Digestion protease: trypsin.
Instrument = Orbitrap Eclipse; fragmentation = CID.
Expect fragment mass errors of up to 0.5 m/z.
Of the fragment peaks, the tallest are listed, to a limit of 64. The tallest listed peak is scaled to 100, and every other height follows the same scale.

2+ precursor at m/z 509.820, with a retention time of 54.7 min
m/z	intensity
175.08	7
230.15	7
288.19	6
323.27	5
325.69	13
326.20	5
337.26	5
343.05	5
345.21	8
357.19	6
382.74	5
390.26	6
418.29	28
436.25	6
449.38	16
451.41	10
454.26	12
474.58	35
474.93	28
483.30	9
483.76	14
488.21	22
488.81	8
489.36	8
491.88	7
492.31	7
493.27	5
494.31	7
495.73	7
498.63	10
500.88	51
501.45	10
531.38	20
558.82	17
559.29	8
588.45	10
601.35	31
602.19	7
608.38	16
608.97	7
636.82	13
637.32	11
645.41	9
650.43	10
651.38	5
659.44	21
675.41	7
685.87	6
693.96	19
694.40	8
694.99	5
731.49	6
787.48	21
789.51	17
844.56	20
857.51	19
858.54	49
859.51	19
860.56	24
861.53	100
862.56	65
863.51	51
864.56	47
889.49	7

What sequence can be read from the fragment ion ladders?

From precursor m/z 509.820 and charge 2+, the neutral mass comes to 1017.625 Da.

From the C-terminus, the y series, with water plus one proton (19.018) as its origin:
y1 175.08: +156.06 = R
y 488.21: +313.13 = an unresolved gap
y 601.35: +113.14 = L/I
Gap from the last y ion to MH+: 417.28 = L/I with the terminal +304.21

Reading from the N-terminal end, the b series starts at a proton (1.007):
b1 418.29: +417.28 = L/I with the terminal +304.21
b2 531.38: +113.09 = L/I
b3 588.45: +57.07 = G
b4 659.44: +70.99 = A
b5 787.48: +128.04 = Q
b6 844.56: +57.08 = G
From the last b ion to the whole peptide (MH+ - H2O): 156.06 = R

The assignment is (tmtpro)-LLGAQGR, and calculation gives its mass as 1017.626 Da. Caveat: nothing in these steps tells L from I.

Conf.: 99%
Assignments: 500.88 precursor-H2O++ | 601.35 y6 | 418.29 b1 | 488.21 y5 | 659.44 b4 | 787.48 b5 | 844.56 b6 | 531.38 b2 | 588.45 b3 | 175.08 y1 | 602.19 y6 iso1 | 390.26 a1